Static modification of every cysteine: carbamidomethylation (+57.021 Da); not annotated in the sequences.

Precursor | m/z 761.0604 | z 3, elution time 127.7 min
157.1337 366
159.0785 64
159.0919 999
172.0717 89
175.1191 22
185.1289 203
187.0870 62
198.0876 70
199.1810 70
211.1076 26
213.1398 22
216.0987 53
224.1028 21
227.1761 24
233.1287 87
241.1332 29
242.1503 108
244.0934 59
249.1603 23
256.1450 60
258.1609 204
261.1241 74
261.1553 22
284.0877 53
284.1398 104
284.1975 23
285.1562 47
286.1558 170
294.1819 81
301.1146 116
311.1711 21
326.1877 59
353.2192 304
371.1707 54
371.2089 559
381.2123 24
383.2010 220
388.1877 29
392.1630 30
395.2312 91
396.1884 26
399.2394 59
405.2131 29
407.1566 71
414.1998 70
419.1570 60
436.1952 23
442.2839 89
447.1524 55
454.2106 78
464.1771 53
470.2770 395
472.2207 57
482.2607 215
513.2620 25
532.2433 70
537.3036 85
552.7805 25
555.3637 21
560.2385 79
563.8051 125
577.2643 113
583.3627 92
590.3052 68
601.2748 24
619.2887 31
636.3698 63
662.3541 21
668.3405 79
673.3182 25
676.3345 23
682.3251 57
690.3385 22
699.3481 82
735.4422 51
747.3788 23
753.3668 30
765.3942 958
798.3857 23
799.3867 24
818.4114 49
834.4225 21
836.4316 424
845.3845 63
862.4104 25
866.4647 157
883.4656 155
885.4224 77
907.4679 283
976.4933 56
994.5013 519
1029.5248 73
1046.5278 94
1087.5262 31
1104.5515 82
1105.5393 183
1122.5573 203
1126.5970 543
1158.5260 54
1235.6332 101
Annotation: 159.0919: imm W | 765.3942: y6 | 371.2089: b3 | 994.5013: y9 | 836.4316: y7 | 470.2770: b4 | 157.1337: a2 | 907.4679: y8 | 383.2010: y6^2 | 482.2607: y4 | 258.1609: int WV-28 | 185.1289: b2 | 1122.5573: y10 | 1105.5393: y10-17 | 286.1558: int WV | 883.4656: b8 | 301.1146: int GNE | 242.1503: int LQ | 284.1398: int PW | 1235.6332: y11 | 1046.5278: b9 | 583.3627: b5 | 395.2312: y3 | 172.0717: int GN | 442.2839: a4 | 1104.5515: y10-18 | 294.1819: y2 | 668.3405: y5 | 407.1566: int NEY | 414.1998: int LGNE | 198.0876: int QS-18 | 159.0785: int SA | 256.1450: int PW-28 | 399.2394: int IWV | 244.0934: int NE | 472.2207: int PWST | 976.4933: y9-18 | 371.1707: int PWS | 464.1771: int GNEY | 216.0987: int QS | 285.1562: int LGN | 619.2887: int PWSTF | 405.2131: int YLQ | 552.7805: y10-18^2 | 747.3788: y6-18 | 555.3637: a5
Proposed sequence: AIWVLGNEYLQSAAPWSTFK (confident)
Chemical formula: C109H157N25O29
Monoisotopic mass: 2280.1579 Da
Explained intensity: 71%
Backbone bonds with an ion: 15 of 19
From protein: Methionine--tRNA ligase (metG, A1B3P3)
Order not shown by the fragments: A1-I2, G6-E8, F19-K20

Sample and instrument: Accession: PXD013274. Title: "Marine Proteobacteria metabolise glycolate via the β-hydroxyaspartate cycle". Sample from Paracoccus denitrificans PD1222. Experimental condition: strain: PD1222; material: cells; time: mid-exponential phase; extract: SDS lysate, tryptic peptides (SP3). Proteins were proteolysed with trypsin. What were the spectra measured on? Q Exactive.